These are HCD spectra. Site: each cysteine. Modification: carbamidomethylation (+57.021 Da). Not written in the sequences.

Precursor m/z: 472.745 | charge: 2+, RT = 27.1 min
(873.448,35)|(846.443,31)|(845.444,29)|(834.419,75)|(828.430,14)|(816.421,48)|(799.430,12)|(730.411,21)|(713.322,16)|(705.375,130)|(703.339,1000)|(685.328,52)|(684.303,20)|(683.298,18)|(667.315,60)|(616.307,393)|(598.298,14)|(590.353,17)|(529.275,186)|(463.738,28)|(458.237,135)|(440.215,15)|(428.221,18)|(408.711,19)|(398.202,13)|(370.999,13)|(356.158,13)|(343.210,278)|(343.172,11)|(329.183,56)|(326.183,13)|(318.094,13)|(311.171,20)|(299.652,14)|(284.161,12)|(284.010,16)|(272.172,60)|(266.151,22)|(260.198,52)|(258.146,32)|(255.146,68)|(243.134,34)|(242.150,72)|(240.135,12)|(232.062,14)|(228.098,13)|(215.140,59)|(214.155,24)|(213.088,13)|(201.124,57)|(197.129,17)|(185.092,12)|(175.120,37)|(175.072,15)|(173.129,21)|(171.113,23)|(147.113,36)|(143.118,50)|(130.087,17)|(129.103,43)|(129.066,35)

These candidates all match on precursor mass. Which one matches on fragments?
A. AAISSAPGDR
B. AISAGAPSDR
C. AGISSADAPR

AGISSADAPR, candidate C.

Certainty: near certain, 99%
Peak labels: 703.34 y7; 616.31 y6; 343.21 y3; 529.28 y5; 458.24 y4; 242.15 b3; 255.15 y2-NH3; 272.17 y2; 201.12 internal-IS; 329.18 b4; 685.33 y7-H2O; 143.12 internal-GI-CO; 816.42 y8; 175.12 y1; 873.45 y9; 129.07 b2; 258.15 internal-GIS; 463.74 p-H2O++; 214.16 a3; 171.11 internal-GI; 173.13 internal-IS-CO; 311.17 b4-H2O; 408.71 y8++; 428.22 y9-H2O++; 175.07 internal-SS; 598.30 y6-H2O; 299.65 y6-H2O++; 398.20 b5-H2O; 326.18 y3-NH3; 240.14 internal-GIS-H2O